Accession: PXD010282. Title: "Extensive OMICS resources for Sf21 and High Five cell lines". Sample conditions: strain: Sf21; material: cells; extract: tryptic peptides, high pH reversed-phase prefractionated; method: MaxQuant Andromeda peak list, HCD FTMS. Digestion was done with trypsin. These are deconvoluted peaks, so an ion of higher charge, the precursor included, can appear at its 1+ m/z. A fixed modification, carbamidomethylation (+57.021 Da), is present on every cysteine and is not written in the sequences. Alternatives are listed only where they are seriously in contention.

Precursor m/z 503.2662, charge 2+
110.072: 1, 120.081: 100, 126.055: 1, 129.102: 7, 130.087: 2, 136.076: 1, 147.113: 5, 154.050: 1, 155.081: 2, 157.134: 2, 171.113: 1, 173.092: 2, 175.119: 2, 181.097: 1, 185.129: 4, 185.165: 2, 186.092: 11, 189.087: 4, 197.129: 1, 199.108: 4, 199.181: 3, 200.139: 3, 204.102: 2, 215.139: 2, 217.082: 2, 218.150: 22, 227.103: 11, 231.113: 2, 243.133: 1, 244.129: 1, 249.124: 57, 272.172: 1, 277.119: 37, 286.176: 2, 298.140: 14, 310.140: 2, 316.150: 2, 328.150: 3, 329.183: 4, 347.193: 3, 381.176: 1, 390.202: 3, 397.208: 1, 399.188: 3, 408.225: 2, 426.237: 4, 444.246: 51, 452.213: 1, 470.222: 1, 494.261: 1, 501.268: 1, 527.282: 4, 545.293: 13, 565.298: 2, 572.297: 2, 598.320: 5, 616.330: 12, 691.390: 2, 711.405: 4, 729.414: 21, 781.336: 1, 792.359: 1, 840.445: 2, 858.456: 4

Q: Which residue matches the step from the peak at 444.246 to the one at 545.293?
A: The separation is 101.047, consistent with threonine (T) at residue mass 101.048.

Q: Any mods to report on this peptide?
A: No, there is none to report.

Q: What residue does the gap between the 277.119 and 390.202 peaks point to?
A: gap=113.083; residue=leucine or isoleucine (L/I); residue mass=113.084

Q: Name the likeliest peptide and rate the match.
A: FELATPEAK
Confidence: very high

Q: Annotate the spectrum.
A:
120.081	immonium F
129.102	y1-H2O
130.087	y1-NH3
147.113	y1
155.081	int AT-H2O
157.134	int LA-CO
171.113	int TP-CO
173.092	int AT
181.097	int TP-H2O
185.129	int LA
199.108	int TP
200.139	y2-H2O
215.139	int EL-CO
218.150	y2
227.103	int PE
243.133	int EL
249.124	a2
277.119	b2
286.176	int LAT
298.140	int PEA
310.140	int TPE-H2O
328.150	int TPE
329.183	y3-H2O
347.193	y3
390.202	b3
399.188	int ATPE
426.237	y4-H2O
444.246	y4
494.261	parent-H2O^2
527.282	y5-H2O
545.293	y5
598.320	y6-H2O
616.330	y6
711.405	y7-H2O
729.414	y7
840.445	y8-H2O
858.456	y8